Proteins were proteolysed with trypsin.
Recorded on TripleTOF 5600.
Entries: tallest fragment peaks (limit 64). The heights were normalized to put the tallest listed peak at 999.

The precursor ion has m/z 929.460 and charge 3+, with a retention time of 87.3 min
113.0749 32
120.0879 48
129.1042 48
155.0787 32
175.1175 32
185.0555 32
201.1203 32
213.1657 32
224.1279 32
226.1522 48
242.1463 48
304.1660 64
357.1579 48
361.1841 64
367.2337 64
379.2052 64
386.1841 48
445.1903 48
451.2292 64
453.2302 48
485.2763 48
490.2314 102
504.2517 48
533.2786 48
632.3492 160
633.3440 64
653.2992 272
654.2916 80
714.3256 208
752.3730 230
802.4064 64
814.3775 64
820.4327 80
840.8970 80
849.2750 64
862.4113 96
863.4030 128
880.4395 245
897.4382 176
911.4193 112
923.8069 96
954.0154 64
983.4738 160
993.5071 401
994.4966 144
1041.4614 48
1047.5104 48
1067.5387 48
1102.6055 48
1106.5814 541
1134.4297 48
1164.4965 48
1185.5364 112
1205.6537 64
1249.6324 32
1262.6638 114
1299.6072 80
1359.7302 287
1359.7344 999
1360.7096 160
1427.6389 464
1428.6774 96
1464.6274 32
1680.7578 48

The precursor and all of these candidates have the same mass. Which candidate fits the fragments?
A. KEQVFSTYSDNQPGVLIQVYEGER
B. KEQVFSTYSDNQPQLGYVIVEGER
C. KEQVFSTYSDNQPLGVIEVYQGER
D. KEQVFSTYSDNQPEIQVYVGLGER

A
Compare the matched b and y ions: 22 for A, 14 for B, 15 for C and 13 for D.

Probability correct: 99%
Assigned peaks: 1106.5814: y_9; 1427.6389: b_12; 993.5071: y_8; 1359.7302: y_12; 653.2992: y_5; 714.3256: b_12++; 897.4382: b_16++; 632.3492: b_5; 983.4738: b_8; 863.4030: y_7-NH3; 1262.6638: y_11; 1185.5364: b_10; 490.2314: y_4; 862.4113: y_7-H2O; 840.8970: b_15++; 820.4327: b_7; 1299.6072: b_11; 304.1660: y_2; 361.1841: y_3; 367.2337: int PGVL; 802.4064: b_7-H2O; 1205.6537: y_10; 485.2763: b_4; 1067.5387: b_19++; 1680.7578: b_15; 175.1175: y_1